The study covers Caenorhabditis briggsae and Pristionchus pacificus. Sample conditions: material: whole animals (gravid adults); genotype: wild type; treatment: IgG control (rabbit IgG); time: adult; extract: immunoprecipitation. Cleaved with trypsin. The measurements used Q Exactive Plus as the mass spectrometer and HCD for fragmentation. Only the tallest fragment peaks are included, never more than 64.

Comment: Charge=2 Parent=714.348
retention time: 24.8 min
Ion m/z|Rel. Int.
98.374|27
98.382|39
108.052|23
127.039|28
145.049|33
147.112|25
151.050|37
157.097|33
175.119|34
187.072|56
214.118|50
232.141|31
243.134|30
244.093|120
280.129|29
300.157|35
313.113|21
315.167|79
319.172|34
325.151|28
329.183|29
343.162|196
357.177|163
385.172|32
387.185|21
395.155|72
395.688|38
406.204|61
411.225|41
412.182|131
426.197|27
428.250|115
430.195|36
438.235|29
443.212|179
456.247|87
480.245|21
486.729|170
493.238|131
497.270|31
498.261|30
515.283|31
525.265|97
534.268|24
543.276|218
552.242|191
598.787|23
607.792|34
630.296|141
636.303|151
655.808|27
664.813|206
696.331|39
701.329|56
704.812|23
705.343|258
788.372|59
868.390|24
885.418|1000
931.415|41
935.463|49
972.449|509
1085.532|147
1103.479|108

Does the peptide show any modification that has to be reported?
No modification to report.

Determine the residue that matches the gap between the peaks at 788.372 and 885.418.
The observed gap, 97.046, agrees with the residue mass of proline (P), 97.053.

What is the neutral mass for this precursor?
Take the m/z, subtract 1.00728, multiply what remains by 2, and you get 1426.681 Da.

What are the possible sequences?
VGGELSPSAHSSSGR
How sure: 0.99
Also possible: none

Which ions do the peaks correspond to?
y1 = 175.119, y2 = 232.141, y3 = 319.172, y4 = 406.204, y5 = 493.238, y6 = 630.296, y7 = 701.329, y8 = 788.372, y9 = 885.418, y9++ = 443.212, y10 = 972.449, y10++ = 486.729, y11 = 1085.532, y12++ = 607.792, y13++ = 636.303, y14++ = 664.813, b2 = 157.097, b3 = 214.118, b4 = 343.162, b5 = 456.247, b6 = 543.276, b10 = 935.463, b13++ = 598.787, y9-NH3 = 868.390, y11-H2O++ = 534.268, y14-H2O++ = 655.808, b4-H2O = 325.151, b5-H2O = 438.235, b6-H2O = 525.265, a4 = 315.167, a5 = 428.250, a6 = 515.283, parent-H2O++ = 705.343, internal GE = 187.072, internal EL = 243.134, internal GGE = 244.093, internal GEL = 300.157, internal GGEL = 357.177, internal GELS = 387.185

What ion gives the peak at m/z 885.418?
m/z 885.418 represents y9, namely the last 9 residues (PSAHSSSGR), charge 1+.

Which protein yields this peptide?
Basement membrane-specific heparan sulfate proteoglycan core protein (WBGene00099475, A0A8R1YA67, Pristionchus pacificus), residues 839 to 853.

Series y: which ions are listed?
y1, y2, y3, y4, y5, y6, y7, y8, y9, y10, y11, y12, y13 and y14.